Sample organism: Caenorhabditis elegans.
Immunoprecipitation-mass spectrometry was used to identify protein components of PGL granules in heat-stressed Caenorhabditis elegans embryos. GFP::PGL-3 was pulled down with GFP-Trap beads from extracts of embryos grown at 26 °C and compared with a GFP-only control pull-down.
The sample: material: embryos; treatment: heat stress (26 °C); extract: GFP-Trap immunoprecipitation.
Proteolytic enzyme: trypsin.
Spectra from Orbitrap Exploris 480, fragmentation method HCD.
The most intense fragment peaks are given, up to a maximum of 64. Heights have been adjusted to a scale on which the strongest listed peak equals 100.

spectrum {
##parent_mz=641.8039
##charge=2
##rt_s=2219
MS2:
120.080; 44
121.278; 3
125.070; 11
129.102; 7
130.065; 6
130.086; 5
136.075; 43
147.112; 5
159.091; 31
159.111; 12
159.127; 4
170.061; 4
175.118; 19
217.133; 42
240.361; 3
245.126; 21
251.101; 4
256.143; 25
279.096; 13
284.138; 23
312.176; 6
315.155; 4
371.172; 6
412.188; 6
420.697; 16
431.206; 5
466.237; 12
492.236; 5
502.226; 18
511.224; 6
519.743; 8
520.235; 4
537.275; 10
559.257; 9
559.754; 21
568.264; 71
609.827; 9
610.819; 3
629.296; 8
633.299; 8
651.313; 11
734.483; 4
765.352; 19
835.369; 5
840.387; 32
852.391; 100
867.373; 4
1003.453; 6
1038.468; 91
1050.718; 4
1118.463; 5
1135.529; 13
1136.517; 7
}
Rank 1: FPWSNNAYQR (prob. 99%)
Error: +3.3 ppm
Share of listed intensity explained: 74%
Backbone bonds with an ion: 8 of 9
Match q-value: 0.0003
Residues whose order the peaks leave open: Y8-Q9
Fragment ions:
- immonium F, 120.080
- immonium Y, 136.075
- immonium W, 159.091
- y1, 175.118
- a2, 217.133
- b2, 245.126
- internal-PW-CO, 256.143
- internal-PW, 284.138
- internal-PWS, 371.172
- b3, 431.206
- y3, 466.237
- y8-NH3 2+, 511.224
- y8 2+, 519.743
- y4, 537.275
- y9-H2O 2+, 559.257
- y9-NH3 2+, 559.754
- y9 2+, 568.264
- y5, 651.313
- y6, 765.352
- y7-NH3, 835.369
- y7, 852.391
- y8, 1038.468
- y9, 1135.529